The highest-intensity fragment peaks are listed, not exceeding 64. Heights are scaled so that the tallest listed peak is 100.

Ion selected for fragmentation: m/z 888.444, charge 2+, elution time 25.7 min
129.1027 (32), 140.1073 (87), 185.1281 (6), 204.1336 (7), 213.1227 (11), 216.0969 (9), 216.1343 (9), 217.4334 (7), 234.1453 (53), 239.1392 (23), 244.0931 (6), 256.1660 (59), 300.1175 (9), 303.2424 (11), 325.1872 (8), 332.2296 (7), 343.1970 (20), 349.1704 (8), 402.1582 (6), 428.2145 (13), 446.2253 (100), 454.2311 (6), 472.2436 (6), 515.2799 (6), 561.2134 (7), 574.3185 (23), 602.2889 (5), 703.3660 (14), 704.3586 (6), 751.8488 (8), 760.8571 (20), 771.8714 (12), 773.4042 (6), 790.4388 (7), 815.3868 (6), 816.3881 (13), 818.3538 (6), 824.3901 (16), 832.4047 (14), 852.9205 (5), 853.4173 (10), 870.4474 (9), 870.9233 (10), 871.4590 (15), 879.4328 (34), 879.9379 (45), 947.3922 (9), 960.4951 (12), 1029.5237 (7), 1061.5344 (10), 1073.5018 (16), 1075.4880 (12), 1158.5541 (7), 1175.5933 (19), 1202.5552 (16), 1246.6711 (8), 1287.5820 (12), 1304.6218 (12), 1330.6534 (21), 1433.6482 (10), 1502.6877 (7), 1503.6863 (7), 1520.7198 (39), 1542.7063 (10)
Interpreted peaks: y(2) +SK 234.15 | y(3) +D 349.17 | y(4) +P 446.23 | y(5) +K 574.32 | y(6) +E 703.37 | y(7) +E 832.40 | y(8) +K 960.50 | y(9) +T 1061.53 | y(10) +N 1175.59 | y(11) +E 1304.62 | y(12) +E 1433.65 | y(13) +S 1520.72 | y(13)^2+ 760.86 | y(14)^2+ +K(prop) 852.92 | b(2) +AK(prop) 256.17 | b(3) +S 343.20 | b(4) +E 472.24 | b(7) +ENT 816.39 | b(9) +KE 1073.50 | b(10) +E 1202.56 | b(11) +K 1330.65 | b(13) +PD 1542.71 | b(13)^2+ 771.87 | b(14)^2+ +S 815.39 | y(1)-H2O 129.10 | y(2)-H2O 216.13 | y(4)-H2O 428.21 | y(10)-NH3 1158.55 | y(11)-NH3 1287.58 | y(13)-H2O 1502.69 | y(13)-NH3 1503.69 | y(13)-H2O^2+ 751.85 | b(2)-NH3 239.14 | b(3)-H2O 325.19 | b(4)-H2O 454.23 | parent-H2O^2+ 879.43 | parent-NH3^2+ 879.94 | int NT 216.10 | int EN 244.09 | int PDS 300.12 | int KEEK 515.28 | y(14)^2+ 13C 853.42
Peptide matches:
* AK(prop)SEENTKEEKPDSK, highly likely, 90%
Modified residues: propionylation on K2
Theoretical neutral mass: 1774.8585 Da
Intensity explained: 74%
Bonds covered: 14 of 14
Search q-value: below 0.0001
Residues whose order the peaks leave open: none

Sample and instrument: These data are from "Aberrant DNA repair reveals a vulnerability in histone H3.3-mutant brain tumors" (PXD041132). The sample under study is from Homo sapiens. The sample: strain: U2OS; material: cells (histone gel bands from total extract). Protease used: trypsin. Data were collected with HCD fragmentation on Q Exactive HF.